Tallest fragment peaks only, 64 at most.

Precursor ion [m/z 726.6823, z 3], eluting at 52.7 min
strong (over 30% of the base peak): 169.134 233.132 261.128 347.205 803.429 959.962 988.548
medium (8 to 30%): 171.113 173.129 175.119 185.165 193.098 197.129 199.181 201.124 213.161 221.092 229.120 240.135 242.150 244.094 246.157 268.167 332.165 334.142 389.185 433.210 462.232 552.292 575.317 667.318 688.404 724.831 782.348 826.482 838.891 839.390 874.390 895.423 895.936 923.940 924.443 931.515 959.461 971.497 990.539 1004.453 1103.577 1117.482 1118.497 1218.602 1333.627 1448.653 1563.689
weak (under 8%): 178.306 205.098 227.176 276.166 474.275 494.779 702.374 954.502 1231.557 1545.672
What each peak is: 175.119 [y(1)], 276.166 [y(2)], 347.205 [y(3)], 462.232 [y(4)], 575.317 [y(5)], 688.404 [y(6)], 803.429 [y(7)], 931.515 [y(8)], 988.548 [y(9)], 494.779 [y(9)^2], 1103.577 [y(10)], 552.292 [y(10)^2], 1218.602 [y(11)], 1333.627 [y(12)], 667.318 [y(12)^2], 1448.653 [y(13)], 724.831 [y(13)^2], 1563.689 [y(14)], 782.348 [y(14)^2], 838.891 [y(15)^2], 895.423 [y(16)^2], 923.940 [y(17)^2], 959.461 [y(18)^2], 261.128 [b(2)], 332.165 [b(3)], 389.185 [b(4)], 1545.672 [y(14)-H2O], 197.129 [b(2)-CH4SO], 268.167 [b(3)-CH4SO], 233.132 [a(2)], 171.113 [int. GL], 199.181 [int. LL-CO], 201.124 [int. LD-CO], 227.176 [int. LL], 229.120 [int. LD], 242.150 [int. IAG], 839.390 [y(15)^2 13C], 924.443 [y(17)^2 13C], 959.962 [y(18)^2 13C]
Likeliest peptide: M[Oxidation]IAGLLDDDDDGKN[Deamidated]LLDATR, 99%
Mods: oxidation on M1 and deamidation on N14 | Formula: C89H148N24O37S | Theoretical neutral mass: 2177.0158 Da | Intensity explained: 73% | Bond coverage: 18 of 19 | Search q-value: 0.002 | Neutral mass: 2177.025 Da | Order taken from the database: M1-I2

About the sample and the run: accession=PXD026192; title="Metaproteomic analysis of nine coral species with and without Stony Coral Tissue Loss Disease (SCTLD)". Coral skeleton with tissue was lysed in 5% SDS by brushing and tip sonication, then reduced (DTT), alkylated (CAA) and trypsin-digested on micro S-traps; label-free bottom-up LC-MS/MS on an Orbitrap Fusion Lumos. Experimental condition: organism: Pseudodiploria clivosa; material: coral nubbin (tissue with skeleton). Digestion enzyme: trypsin. Instrument used: Orbitrap Fusion Lumos.